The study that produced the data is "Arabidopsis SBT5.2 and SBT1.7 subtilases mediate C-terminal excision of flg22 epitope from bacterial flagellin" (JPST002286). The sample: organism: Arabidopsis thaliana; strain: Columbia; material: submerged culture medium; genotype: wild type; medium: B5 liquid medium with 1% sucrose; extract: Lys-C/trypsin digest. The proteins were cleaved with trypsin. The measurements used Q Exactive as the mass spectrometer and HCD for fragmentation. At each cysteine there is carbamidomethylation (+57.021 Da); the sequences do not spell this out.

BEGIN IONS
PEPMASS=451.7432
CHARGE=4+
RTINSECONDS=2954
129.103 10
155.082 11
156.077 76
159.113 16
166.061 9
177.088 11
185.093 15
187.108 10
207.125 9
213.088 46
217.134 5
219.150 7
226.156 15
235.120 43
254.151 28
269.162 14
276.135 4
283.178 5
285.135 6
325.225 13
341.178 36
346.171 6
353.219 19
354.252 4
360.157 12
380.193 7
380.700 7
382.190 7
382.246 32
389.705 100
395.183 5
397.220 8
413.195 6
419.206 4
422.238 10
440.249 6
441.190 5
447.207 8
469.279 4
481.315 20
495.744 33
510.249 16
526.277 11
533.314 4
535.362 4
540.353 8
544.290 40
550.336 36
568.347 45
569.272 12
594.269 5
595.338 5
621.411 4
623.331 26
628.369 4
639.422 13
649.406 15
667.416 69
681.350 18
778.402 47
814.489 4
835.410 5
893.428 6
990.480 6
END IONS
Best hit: KPGVVSVFPDPHFQLH - very strong, 99%
PTMs: none
Elemental formula: C86H126N22O21
Calculated mass: 1802.9468 Da
Intensity explained: 87%
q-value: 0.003
Peptide ends: one end was not made by the enzyme
Annotated peaks: y1 = 156.077, y2 = 269.162, y3 = 397.220, y4 = 544.290, y5 = 681.350, y5++ = 341.178, y6 = 778.402, y6++ = 389.705, y7 = 893.428, y8 = 990.480, y8++ = 495.744, b2 = 226.156, b3 = 283.178, b4 = 382.246, b5 = 481.315, b6 = 568.347, b7 = 667.416, b8 = 814.489, y3-NH3 = 380.193, y4-H2O = 526.277, b6-H2O = 550.336, b7-H2O = 649.406, a4 = 354.252, a6 = 540.353, a7 = 639.422, internal PG = 155.082, internal VS-CO = 159.113, internal PD-CO = 185.093, internal VS = 187.108, internal PH-CO = 207.125, internal PD = 213.088, internal PH = 235.120, internal PGV = 254.151, internal FQ = 276.135, internal HF = 285.135, internal PGVV = 353.219, internal FPD = 360.157, internal PHF = 382.190, internal HFQ = 413.195, internal PGVVS = 440.249, internal PHFQ = 510.249, internal PDPHF = 594.269, internal PHFQL = 623.331